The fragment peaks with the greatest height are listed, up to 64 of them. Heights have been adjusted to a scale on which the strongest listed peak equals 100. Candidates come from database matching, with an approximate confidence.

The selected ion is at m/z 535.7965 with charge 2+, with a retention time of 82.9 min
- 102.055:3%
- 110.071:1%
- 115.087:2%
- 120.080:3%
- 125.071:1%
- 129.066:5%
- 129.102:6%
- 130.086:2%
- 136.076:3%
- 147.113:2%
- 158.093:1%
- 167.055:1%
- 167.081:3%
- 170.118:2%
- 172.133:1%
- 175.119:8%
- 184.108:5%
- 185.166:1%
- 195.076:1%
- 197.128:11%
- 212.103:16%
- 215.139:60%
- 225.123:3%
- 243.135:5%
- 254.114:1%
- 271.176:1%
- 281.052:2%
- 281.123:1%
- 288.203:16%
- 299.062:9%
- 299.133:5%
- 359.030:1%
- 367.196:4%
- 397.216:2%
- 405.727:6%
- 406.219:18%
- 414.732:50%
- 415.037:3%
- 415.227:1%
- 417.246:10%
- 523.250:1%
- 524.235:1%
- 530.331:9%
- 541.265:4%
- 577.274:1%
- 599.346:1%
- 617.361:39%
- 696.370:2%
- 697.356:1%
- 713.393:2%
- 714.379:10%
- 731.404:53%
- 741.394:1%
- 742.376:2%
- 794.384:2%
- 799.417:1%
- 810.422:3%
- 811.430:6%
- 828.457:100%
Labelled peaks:
828.457	y7
215.139	a2
731.404	y6
414.732	y7++
617.361	y5
406.219	y7-NH3++
288.203	y2
212.103	internal-PN
714.379	y6-NH3
417.246	y3
530.331	y4
175.119	y1
405.727	y7-H2O++
811.430	y7-NH3
243.135	b2
184.108	internal-PN-CO
299.133	internal-PNS
541.265	b5
102.055	a1
225.123	b2-H2O
713.393	y6-H2O
281.123	internal-PNS-H2O
523.250	b5-H2O
158.093	y1-NH3
599.346	y5-H2O
524.235	b5-NH3
271.176	y2-NH3
Likeliest peptide: EIPNSLEIR [99%]
Calculated mass: 1069.5768 Da; Share of listed intensity explained: 84%; Bonds covered: 7 of 8; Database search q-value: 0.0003; Protein match: Rotenone-insensitive NADH-ubiquinone oxidoreductase, mitochondrial (NDI1, P32340); Residues: 197-205; Taxon: Saccharomyces cerevisiae; Order taken from the database: E1-I2

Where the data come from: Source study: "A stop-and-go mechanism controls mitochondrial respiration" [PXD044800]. The sample was taken from Saccharomyces cerevisiae. Recorded for this sample: material: mitochondria. The digestion used trypsin. Acquired on Orbitrap Exploris 480.